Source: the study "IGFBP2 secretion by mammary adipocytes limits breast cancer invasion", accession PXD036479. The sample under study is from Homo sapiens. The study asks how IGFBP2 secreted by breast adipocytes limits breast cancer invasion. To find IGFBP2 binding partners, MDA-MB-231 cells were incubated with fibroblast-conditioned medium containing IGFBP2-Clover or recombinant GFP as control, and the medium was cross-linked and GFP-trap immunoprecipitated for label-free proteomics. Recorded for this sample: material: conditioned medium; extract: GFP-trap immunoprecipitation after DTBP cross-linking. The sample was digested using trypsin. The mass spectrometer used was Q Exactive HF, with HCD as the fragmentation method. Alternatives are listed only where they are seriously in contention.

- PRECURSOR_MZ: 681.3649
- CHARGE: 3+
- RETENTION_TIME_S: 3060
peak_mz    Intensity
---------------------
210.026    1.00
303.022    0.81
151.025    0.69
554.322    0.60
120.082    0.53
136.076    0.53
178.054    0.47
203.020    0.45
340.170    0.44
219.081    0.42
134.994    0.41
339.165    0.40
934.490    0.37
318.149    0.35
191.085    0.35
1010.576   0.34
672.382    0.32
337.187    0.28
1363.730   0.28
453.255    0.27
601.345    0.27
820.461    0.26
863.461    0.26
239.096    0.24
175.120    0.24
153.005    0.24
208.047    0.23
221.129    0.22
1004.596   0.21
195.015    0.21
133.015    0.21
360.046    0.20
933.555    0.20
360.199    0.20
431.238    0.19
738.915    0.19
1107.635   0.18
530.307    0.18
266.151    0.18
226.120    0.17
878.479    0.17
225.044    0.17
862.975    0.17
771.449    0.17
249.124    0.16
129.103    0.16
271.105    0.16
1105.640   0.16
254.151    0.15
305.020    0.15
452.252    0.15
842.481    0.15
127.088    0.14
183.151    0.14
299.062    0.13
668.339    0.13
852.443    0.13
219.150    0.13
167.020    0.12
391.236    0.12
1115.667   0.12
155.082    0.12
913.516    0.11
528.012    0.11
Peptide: M(ox)AVTFIGNSTAIQELFKR [99%]
Elemental formula: C91H148N24O27S | Monoisotopic mass: 2041.0666 Da | Intensity explained: 23% | Taxon: Homo sapiens
Ion assignments: 120.082 Imm-F; 219.081 b2; 934.490 b17++; 318.149 b3; 191.085 a2; 1363.730 y12; 820.461 y6; 175.120 y1; 1004.596 y8; 933.555 y7; 738.915 y13++; 862.975 y15++; 1105.640 y9; 254.151 b3-CH4SO; 155.082 b2-CH4SO